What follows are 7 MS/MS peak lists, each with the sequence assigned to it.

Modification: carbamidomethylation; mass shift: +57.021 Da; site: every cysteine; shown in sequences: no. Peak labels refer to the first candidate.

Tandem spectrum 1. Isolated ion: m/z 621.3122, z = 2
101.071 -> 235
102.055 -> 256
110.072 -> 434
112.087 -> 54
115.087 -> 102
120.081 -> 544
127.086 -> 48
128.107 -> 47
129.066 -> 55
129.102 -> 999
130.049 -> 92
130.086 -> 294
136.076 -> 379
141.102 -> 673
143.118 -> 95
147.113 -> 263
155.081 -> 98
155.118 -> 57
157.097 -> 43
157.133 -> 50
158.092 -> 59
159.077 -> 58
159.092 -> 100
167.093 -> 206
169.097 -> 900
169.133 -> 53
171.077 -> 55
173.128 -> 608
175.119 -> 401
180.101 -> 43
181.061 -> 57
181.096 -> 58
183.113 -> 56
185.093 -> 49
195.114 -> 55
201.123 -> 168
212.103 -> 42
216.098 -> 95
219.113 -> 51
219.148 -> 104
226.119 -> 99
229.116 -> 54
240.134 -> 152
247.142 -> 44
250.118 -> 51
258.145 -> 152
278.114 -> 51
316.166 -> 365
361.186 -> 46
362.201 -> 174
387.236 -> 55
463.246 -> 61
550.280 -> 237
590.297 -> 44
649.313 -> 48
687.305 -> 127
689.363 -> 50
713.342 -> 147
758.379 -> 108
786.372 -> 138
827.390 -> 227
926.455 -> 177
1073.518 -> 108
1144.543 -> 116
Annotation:
* 101.071 = Imm-Q
* 120.081 = Imm-F
* 129.102 = y1-H2O
* 130.086 = y1-NH3
* 136.076 = Imm-Y
* 141.102 = a2
* 147.113 = y1
* 169.097 = b2
* 216.098 = internal SQ
* 219.113 = internal AF
* 219.148 = internal FV-CO
* 247.142 = internal FV
* 250.118 = internal NY-CO
* 258.145 = y2-NH3
* 278.114 = internal NY
* 316.166 = b3
* 361.186 = internal FVN
* 362.201 = y3
* 463.246 = y4
* 550.280 = y5
* 713.342 = y6
* 827.390 = y7
* 926.455 = y8
* 1073.518 = y9
* 1144.543 = y10
Putative IDs:
#1 PAFVNYSTSQK (0.99)

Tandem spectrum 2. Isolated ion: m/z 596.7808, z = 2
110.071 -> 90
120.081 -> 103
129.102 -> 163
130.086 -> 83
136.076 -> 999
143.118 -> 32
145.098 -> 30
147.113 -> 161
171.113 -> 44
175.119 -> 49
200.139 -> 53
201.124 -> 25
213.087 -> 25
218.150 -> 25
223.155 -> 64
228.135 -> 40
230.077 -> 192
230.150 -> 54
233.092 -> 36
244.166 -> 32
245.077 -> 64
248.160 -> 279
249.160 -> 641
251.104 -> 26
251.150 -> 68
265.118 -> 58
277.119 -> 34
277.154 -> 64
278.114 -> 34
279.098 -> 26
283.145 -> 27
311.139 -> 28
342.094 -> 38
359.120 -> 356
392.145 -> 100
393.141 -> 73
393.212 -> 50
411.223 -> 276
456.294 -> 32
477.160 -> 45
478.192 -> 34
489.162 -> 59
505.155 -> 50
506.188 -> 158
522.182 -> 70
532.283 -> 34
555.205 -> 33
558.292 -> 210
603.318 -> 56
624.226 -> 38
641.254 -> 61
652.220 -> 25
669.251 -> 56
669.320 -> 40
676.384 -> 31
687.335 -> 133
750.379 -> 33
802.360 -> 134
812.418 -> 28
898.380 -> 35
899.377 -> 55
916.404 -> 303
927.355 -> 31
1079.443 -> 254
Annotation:
* 120.081 = Imm-F
* 129.102 = y1-H2O
* 130.086 = y1-NH3
* 136.076 = Imm-Y
* 147.113 = y1
* 230.077 = internal ND
* 230.150 = y2-H2O
* 245.077 = internal DE
* 248.160 = y2
* 249.160 = a2
* 265.118 = internal YT
* 277.119 = internal EF
* 277.154 = b2
* 278.114 = internal YN
* 283.145 = internal FY-CO
* 311.139 = internal FY
* 359.120 = internal NDE
* 392.145 = internal DEF
* 393.141 = internal YND
* 393.212 = y3-H2O
* 411.223 = y3
* 506.188 = internal NDEF
* 522.182 = internal YNDE
* 555.205 = internal DEFY
* 558.292 = y4
* 669.320 = y5-H2O
* 687.335 = y5
* 802.360 = y6
* 899.377 = y7-NH3
* 916.404 = y7
Putative IDs:
#1 IYNDEFYTK (0.99)

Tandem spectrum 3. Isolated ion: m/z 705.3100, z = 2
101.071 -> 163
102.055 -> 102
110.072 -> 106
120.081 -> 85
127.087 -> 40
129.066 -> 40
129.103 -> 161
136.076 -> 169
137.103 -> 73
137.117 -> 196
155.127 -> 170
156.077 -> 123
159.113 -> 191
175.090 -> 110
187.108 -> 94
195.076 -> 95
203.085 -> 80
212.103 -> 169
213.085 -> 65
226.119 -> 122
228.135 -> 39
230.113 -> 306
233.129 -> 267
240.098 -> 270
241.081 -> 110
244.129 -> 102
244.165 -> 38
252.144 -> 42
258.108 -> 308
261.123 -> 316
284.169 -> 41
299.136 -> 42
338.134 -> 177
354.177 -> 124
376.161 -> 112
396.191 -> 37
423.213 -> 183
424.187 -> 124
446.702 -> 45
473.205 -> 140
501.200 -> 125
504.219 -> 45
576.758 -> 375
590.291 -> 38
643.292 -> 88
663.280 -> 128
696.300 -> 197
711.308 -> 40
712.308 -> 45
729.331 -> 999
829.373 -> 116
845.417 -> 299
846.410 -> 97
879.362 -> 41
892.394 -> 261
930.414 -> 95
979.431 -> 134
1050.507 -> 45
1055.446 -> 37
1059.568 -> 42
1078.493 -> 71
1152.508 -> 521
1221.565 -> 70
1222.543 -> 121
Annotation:
* 101.071 = a1
* 102.055 = Imm-E
* 110.072 = Imm-H
* 136.076 = Imm-Y
* 156.077 = y1
* 226.119 = internal PQ
* 230.113 = a2
* 233.129 = internal PY-CO
* 240.098 = b2-H2O
* 241.081 = b2-NH3
* 258.108 = b2
* 261.123 = internal PY
* 338.134 = b3-NH3
* 354.177 = internal PQQ
* 376.161 = y3
* 424.187 = internal PYY
* 446.702 = y7++
* 501.200 = b4-NH3
* 504.219 = y4
* 576.758 = y9++
* 663.280 = b5-H2O
* 696.300 = prec-H2O++
* 712.308 = y6-NH3
* 729.331 = y6
* 892.394 = y7
* 1152.508 = y9
Putative IDs:
#1 QEPYYPQQYGH (0.99)

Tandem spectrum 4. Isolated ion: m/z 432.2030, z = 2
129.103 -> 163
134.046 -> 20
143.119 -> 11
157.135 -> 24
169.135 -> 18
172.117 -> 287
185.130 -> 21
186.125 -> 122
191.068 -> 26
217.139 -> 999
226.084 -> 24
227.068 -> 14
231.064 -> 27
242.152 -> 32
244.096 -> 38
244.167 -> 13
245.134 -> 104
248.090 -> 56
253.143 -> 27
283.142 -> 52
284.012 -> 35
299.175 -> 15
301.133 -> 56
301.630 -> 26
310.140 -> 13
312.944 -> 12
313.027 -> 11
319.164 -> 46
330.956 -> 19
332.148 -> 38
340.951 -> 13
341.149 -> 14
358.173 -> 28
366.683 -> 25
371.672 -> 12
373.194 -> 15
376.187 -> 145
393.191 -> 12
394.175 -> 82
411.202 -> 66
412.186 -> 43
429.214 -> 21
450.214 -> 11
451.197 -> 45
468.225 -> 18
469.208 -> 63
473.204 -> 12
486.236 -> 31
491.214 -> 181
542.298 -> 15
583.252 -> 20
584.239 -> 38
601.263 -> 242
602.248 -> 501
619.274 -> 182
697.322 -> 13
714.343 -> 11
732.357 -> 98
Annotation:
* 134.046 = y1
* 186.125 = internal GK
* 191.068 = y2
* 217.139 = a2
* 242.152 = internal IQ
* 244.096 = internal QD
* 245.134 = b2
* 301.133 = y6-H2O++
* 301.630 = y6-NH3++
* 310.140 = y6++
* 319.164 = y3
* 358.173 = y4-H2O
* 366.683 = y7++
* 373.194 = b3
* 376.187 = y4
* 429.214 = internal QDGK
* 473.204 = y5-H2O
* 491.214 = y5
* 601.263 = y6-H2O
* 602.248 = y6-NH3
* 619.274 = y6
* 714.343 = y7-H2O
* 732.357 = y7
Putative IDs:
#1 MIQDGKGD (0.99)

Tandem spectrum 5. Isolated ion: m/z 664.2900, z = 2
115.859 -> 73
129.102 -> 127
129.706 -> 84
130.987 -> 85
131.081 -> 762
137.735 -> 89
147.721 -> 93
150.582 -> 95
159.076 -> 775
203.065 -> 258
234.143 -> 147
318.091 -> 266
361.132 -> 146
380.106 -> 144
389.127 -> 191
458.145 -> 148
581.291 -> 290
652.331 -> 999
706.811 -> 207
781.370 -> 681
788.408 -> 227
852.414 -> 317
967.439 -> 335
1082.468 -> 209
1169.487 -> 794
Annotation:
* 129.102 = y1-H2O
* 131.081 = a2
* 159.076 = b2
* 203.065 = internal SD
* 234.143 = y2
* 318.091 = internal SDD
* 361.132 = b4
* 389.127 = internal ASDD
* 458.145 = b5-H2O
* 581.291 = y5
* 652.331 = y6
* 781.370 = y7
* 788.408 = y8-CH4SO
* 852.414 = y8
* 967.439 = y9
* 1082.468 = y10
* 1169.487 = y11
Putative IDs:
#1 SASDDAEASM[Oxidation]ISK (0.90)

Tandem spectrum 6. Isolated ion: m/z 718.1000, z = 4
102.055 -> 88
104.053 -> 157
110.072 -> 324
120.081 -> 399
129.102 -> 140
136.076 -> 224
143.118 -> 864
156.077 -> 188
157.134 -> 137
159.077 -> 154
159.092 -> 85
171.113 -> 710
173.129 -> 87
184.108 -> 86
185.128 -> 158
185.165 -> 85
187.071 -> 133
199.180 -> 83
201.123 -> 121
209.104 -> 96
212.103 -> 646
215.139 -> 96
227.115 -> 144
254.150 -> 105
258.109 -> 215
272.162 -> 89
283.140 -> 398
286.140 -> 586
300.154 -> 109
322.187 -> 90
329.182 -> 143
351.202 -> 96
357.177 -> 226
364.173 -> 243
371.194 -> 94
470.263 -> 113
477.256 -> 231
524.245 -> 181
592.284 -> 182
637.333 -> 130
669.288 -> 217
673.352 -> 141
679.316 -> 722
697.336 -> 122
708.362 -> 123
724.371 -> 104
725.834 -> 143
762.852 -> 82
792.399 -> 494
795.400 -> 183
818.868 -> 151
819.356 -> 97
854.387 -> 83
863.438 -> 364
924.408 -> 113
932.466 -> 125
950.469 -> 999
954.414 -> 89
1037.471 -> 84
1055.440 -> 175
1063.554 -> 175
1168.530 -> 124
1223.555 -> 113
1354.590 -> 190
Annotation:
* 104.053 = Imm-M
* 110.072 = Imm-H
* 143.118 = a2
* 156.077 = y1
* 157.134 = internal AL-CO
* 159.077 = internal SA
* 171.113 = b2
* 173.129 = internal LS-CO
* 184.108 = internal PN-CO
* 185.128 = internal AL
* 187.071 = internal AD
* 201.123 = internal LS
* 209.104 = y2-H2O
* 212.103 = internal PN
* 215.139 = internal LT
* 227.115 = y2
* 254.150 = internal ALS-H2O
* 258.109 = internal ADA
* 272.162 = internal ALS
* 283.140 = internal PNA
* 286.140 = b3
* 300.154 = internal DAL
* 322.187 = internal LHA
* 329.182 = a4
* 357.177 = b4
* 364.173 = y3
* 371.194 = internal ADAL
* 470.263 = b5
* 477.256 = y4
* 592.284 = y5
* 673.352 = y13++
* 679.316 = y6
* 697.336 = b14++
* 762.852 = b15++
* 792.399 = y7
* 863.438 = y8
* 932.466 = y9-H2O
* 950.469 = y9
* 1063.554 = y10
Putative IDs:
#1 VADALTN[Deamidated]AVAHVDDMPNALSALSDLHAH (0.98)

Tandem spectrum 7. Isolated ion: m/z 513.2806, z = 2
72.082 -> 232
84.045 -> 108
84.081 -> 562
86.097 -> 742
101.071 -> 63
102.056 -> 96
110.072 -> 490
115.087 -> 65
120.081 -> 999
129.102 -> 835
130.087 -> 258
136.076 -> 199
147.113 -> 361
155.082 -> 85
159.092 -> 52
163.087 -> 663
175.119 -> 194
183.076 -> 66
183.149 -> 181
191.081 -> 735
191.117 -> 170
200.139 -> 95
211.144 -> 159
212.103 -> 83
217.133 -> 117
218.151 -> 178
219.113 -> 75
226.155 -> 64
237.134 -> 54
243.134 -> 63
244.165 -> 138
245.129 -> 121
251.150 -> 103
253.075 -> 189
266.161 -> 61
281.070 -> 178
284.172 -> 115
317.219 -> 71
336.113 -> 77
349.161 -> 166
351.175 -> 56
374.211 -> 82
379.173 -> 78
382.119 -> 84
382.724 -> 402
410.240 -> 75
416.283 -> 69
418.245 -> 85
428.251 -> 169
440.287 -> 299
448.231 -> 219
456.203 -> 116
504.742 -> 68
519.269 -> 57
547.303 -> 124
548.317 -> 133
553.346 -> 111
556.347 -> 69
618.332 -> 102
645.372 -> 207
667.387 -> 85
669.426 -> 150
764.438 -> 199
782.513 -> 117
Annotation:
* 72.082 = Imm-V
* 84.081 = Imm-K-NH3
* 110.072 = Imm-H
* 120.081 = Imm-F
* 129.102 = y1-H2O
* 130.087 = y1-NH3
* 147.113 = y1
* 163.087 = a1
* 191.081 = b1
* 200.139 = y2-H2O
* 212.103 = internal PN
* 218.151 = y2
* 237.134 = internal HV
* 317.219 = y3
* 349.161 = internal PNH
* 351.175 = internal NHV
* 374.211 = y7-NH3++
* 382.724 = y7++
* 416.283 = y4
* 418.245 = y8++
* 448.231 = internal PNHV
* 553.346 = y5
* 618.332 = internal PNHVVA
* 667.387 = y6
* 764.438 = y7
Putative IDs:
#1 [Carbamyl]-FAPNHVVAK (0.99)

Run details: Species: Homo sapiens. Fragment ions were generated by HCD.